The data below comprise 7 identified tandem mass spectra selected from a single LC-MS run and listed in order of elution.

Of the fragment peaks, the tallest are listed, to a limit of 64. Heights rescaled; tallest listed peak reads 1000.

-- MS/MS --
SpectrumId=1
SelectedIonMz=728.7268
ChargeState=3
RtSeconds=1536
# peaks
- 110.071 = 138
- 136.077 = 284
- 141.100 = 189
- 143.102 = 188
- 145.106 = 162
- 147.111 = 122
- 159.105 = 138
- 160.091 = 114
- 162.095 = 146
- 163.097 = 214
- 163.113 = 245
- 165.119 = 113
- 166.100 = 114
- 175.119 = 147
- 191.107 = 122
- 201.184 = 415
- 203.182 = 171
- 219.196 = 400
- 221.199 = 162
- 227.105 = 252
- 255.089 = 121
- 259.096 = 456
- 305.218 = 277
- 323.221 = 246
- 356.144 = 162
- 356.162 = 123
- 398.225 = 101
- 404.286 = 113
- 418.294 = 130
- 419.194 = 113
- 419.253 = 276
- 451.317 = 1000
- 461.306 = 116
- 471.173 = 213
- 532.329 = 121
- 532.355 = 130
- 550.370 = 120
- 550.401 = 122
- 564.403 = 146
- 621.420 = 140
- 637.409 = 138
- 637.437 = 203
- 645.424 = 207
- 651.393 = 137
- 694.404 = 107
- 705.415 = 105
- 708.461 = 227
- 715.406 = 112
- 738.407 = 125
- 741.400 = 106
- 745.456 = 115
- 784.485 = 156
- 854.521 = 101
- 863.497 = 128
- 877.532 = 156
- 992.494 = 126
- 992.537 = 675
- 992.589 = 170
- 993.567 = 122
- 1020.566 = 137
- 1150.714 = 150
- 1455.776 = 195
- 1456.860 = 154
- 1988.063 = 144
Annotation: 356.144 = internal PEE | 419.253 = b_1 | 451.317 = y_1 | 471.173 = internal DPEE | 637.409 = y_3 | 645.424 = b_3 | 708.461 = y_4 | 992.537 = b_6
Candidates, best first:
1) [iTRAQ8plex]-NLLTMDPEEEASVK[iTRAQ8plex] (confidence 0.90)
Formula: C80[13C]14H158N22[15N]2O32S
Bonds covered: 6 of 13
Protein match: CNNM transmembrane domain-containing protein (Ahy_A02g005788, A0A445E7U0)
Protein's organism: Arachis hypogaea

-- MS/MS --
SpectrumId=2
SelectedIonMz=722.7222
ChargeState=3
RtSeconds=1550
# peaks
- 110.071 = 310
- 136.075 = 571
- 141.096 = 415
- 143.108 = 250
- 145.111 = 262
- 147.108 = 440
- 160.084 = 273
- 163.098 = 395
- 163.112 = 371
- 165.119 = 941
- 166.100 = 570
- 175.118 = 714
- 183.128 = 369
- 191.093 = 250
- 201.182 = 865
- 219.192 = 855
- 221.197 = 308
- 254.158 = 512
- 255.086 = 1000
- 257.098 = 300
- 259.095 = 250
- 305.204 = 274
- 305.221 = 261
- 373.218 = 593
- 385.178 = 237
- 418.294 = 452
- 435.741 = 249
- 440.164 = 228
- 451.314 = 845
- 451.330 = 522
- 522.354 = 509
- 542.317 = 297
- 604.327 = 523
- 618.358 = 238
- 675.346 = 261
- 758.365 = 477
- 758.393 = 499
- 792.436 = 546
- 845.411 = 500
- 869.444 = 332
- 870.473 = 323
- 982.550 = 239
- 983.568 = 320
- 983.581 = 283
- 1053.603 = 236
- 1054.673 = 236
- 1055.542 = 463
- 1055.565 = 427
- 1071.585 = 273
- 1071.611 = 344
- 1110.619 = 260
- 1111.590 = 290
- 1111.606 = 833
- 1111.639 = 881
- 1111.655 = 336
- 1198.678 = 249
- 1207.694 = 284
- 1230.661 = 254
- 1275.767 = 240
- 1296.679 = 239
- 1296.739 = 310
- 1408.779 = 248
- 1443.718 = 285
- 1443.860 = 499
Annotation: 175.118 = y_1 | 435.741 = b_4^2+ | 758.365 = y_7 | 845.411 = y_8 | 870.473 = b_4 | 983.568 = b_5 | 1055.542 = y_10 | 1111.606 = b_6 | 1296.679 = y_12 | 1408.779 = b_9
Candidates, best first:
1) [iTRAQ8plex]-DRFFLQPLSPSEAAQR (confidence 0.90)
Formula: C90[13C]7H152N27[15N]O28
Bonds covered: 6 of 15

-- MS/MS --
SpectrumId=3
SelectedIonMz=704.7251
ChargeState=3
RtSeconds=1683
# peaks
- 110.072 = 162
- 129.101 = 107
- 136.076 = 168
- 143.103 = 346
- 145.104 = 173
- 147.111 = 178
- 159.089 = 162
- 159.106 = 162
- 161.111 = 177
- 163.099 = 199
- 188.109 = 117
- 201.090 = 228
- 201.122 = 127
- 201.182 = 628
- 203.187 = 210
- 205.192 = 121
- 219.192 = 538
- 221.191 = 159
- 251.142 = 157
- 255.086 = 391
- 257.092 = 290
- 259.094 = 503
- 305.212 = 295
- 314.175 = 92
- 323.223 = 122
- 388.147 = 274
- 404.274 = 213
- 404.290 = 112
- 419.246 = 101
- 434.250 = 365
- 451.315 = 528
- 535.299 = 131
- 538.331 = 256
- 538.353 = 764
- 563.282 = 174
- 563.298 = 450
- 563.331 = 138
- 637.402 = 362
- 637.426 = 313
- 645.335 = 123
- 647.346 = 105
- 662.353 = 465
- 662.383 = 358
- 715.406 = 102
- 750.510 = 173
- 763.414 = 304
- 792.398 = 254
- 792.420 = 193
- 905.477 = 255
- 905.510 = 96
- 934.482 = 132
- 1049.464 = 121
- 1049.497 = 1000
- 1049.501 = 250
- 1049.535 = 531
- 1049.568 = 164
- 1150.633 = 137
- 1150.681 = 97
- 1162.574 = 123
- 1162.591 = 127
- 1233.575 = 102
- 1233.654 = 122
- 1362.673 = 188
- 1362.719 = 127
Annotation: 305.212 = cleaved tag | 388.147 = internal TGND | 434.250 = b_1 | 451.315 = y_1 | 535.299 = a_2 | 538.353 = y_2 | 563.298 = b_2 | 637.426 = y_3 | 662.353 = b_3 | 750.510 = y_4 | 763.414 = b_4 | 934.482 = b_6 | 1049.501 = b_7 | 1162.591 = b_8 | 1362.673 = b_10
Candidates, best first:
1) [iTRAQ8plex]-EEVTGNDIAEIVSK[iTRAQ8plex] (confidence 0.99)
Formula: C77[13C]14H154N22[15N]2O32
Bonds covered: 11 of 13

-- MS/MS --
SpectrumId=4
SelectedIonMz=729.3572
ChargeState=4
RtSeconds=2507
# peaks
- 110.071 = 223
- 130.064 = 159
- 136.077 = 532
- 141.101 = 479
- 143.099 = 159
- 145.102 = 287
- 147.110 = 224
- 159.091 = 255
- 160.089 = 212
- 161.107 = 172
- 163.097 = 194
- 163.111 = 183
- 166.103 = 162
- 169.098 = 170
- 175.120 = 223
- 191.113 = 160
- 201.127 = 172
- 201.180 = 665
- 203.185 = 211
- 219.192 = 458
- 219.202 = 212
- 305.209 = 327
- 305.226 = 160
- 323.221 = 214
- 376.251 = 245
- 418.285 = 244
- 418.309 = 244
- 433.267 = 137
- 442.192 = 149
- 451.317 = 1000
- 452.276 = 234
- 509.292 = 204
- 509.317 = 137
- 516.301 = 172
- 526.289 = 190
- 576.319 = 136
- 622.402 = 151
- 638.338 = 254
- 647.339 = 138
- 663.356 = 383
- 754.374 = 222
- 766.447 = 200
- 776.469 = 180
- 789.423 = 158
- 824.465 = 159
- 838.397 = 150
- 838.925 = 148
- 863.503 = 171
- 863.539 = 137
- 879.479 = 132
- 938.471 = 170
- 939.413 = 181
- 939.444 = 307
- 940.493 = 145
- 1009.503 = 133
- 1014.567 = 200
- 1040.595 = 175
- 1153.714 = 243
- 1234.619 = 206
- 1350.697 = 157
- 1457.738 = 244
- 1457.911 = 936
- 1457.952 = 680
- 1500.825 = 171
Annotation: 110.071 = H immonium | 136.077 = Y immonium | 159.091 = W immonium | 175.120 = y_1 | 305.209 = cleaved tag | 442.192 = internal PASAD | 452.276 = b_1 | 509.292 = b_2 | 638.338 = b_3 | 663.356 = y_5 | 754.374 = y_13^2+ | 838.397 = y_15^2+ | 939.444 = b_5 | 1014.567 = y_8 | 1234.619 = y_10
Candidates, best first:
1) [iTRAQ8plex]-FGEWDVSNPASADGYTHIFNQVR (confidence 0.90)
Formula: C124[13C]7H188N35[15N]O40
Bonds covered: 10 of 22

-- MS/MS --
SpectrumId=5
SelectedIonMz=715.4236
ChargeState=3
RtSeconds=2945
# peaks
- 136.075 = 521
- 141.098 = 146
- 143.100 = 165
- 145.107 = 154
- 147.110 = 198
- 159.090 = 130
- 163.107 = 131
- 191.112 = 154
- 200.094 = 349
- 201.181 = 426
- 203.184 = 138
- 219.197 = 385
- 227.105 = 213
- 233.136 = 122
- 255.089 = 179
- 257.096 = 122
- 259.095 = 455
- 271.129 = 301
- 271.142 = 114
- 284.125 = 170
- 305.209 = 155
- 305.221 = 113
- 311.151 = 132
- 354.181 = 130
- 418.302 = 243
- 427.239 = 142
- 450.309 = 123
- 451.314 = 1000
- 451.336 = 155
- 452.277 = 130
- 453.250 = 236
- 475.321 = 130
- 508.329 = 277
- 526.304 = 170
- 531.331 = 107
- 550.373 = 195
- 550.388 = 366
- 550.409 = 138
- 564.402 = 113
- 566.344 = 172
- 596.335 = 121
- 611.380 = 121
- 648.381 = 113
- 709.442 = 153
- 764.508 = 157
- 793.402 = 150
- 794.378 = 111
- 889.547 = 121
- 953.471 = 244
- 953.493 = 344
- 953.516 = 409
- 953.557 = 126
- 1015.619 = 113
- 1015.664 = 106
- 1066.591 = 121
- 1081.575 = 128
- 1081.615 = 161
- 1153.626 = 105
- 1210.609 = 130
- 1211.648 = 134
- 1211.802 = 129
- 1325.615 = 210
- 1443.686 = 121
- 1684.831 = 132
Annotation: 451.314 = y_1 | 452.277 = b_1 | 531.331 = y_8-NH3^2+ | 550.388 = y_2 | 596.335 = b_3 | 764.508 = y_4 | 953.493 = b_6 | 1066.591 = b_7 | 1153.626 = b_8 | 1210.609 = b_9
Candidates, best first:
1) [iTRAQ8plex]-FSGLEDISGLGTLVK[iTRAQ8plex] (confidence 0.99)
Formula: C83[13C]14H162N22[15N]2O29
Bonds covered: 9 of 14

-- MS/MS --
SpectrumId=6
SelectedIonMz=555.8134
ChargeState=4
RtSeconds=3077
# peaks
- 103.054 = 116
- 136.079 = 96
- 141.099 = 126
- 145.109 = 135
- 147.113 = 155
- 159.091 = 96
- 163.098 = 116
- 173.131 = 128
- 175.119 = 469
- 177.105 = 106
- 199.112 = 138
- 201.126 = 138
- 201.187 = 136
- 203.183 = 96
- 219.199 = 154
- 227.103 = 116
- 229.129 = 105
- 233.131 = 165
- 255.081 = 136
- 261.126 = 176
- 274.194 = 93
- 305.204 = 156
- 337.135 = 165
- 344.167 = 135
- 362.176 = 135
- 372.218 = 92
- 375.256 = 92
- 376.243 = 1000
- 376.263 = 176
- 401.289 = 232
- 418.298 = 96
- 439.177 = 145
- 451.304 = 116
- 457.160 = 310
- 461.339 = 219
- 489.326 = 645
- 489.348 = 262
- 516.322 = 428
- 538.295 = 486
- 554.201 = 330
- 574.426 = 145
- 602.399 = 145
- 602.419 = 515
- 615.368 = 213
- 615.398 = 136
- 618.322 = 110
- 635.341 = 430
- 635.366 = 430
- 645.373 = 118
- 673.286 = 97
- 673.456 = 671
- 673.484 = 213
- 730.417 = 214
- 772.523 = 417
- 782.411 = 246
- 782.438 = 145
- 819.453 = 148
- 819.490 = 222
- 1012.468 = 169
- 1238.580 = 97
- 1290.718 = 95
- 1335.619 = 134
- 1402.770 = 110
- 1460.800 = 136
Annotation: 175.119 = y_1 | 227.103 = internal PE | 376.243 = b_1 | 461.339 = a_2 | 489.326 = b_2 | 538.295 = y_4 | 574.426 = a_3 | 602.419 = b_3 | 618.322 = y_5-NH3 | 635.341 = y_5 | 673.456 = b_4 | 772.523 = b_5 | 782.411 = y_6 | 1012.468 = y_8 | 1238.580 = y_10 | 1335.619 = y_11
Candidates, best first:
1) [iTRAQ8plex]-ALLAVLPPEDDFPYTVR (confidence 0.99)
Formula: C97[13C]7H162N23[15N]O29
Bonds covered: 12 of 16

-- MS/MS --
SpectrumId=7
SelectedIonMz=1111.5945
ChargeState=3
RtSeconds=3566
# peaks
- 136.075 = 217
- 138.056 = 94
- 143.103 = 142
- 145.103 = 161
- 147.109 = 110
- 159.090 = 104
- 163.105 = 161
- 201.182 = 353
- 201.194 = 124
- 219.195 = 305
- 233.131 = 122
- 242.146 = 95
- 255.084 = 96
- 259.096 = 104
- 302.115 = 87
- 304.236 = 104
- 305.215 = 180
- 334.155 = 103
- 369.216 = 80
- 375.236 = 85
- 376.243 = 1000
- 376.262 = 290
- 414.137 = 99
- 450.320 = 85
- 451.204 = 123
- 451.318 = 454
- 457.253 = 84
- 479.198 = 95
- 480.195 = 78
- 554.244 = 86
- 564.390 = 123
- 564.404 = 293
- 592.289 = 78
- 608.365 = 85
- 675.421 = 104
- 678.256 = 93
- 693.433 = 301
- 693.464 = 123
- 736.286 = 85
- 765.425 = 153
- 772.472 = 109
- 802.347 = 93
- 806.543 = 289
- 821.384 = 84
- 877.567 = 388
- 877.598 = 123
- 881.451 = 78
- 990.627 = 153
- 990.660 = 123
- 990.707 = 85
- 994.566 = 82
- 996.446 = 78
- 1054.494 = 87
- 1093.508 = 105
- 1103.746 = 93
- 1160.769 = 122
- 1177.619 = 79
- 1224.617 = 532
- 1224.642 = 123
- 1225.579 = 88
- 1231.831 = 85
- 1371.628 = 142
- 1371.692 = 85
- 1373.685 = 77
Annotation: 136.075 = Y immonium | 159.090 = W immonium | 302.115 = internal WD | 305.215 = cleaved tag | 334.155 = internal FW | 376.243 = b_1 | 451.318 = y_1 | 564.404 = y_2 | 608.365 = a_3 | 693.433 = y_3 | 765.425 = b_4 | 806.543 = y_4 | 877.567 = y_5 | 990.660 = y_6 | 1054.494 = b_7 | 1093.508 = b_8-H2O | 1103.746 = y_7 | 1160.769 = y_8 | 1224.617 = b_9 | 1371.692 = b_10
Candidates, best first:
1) [iTRAQ8plex]-APYEDSSGIFWDNDSLAGLLALELK[iTRAQ8plex] (confidence 0.99)
Formula: C138[13C]14H234N34[15N]2O47
Bonds covered: 13 of 24

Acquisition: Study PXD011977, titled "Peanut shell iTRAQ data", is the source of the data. Source organism: Arachis hypogaea. Sample details: run type: fraction series; material: shell; extract: high-pH reversed-phase peptide fraction; itraq channels: mixed treatment conditions. Proteolytic enzyme: trypsin. These spectra were measured on TripleTOF 5600.